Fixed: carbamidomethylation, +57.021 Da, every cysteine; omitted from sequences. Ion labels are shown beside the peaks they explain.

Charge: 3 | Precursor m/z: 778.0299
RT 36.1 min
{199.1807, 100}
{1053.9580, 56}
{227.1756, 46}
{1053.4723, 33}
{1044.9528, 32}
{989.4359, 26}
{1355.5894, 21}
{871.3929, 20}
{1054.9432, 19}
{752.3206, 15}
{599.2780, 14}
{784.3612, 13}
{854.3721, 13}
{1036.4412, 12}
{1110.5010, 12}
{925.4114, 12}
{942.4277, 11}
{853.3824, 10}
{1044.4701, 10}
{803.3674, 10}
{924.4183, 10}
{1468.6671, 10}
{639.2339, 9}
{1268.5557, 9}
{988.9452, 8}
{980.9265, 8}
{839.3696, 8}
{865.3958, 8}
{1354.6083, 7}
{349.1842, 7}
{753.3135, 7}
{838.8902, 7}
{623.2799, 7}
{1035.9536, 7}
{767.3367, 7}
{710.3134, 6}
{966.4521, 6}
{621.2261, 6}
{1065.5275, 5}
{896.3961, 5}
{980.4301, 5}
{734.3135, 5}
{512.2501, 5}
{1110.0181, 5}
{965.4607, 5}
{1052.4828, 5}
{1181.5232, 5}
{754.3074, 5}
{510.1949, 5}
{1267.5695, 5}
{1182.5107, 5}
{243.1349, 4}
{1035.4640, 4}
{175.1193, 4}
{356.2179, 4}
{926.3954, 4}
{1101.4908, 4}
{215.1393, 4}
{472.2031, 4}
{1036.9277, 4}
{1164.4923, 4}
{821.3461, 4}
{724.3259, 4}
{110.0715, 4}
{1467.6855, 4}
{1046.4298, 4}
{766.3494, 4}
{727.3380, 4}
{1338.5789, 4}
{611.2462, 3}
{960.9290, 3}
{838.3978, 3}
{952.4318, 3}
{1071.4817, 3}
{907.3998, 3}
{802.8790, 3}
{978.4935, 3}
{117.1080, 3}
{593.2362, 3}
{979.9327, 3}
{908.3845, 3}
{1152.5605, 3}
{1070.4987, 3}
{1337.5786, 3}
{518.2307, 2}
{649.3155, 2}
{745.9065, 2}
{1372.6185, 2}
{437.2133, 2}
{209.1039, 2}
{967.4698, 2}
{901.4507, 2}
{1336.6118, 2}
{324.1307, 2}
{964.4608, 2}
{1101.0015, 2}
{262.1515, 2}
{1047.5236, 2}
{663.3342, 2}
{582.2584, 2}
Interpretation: unknown
Measured neutral mass: 2331.068 Da

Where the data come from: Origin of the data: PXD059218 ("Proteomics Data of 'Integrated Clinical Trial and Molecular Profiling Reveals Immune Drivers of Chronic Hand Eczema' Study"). The biological source of the sample is Homo sapiens. Recorded for this sample: material: skin. The peptides result from digestion with trypsin. MS2 spectra: HCD, acquired on Orbitrap Exploris 480.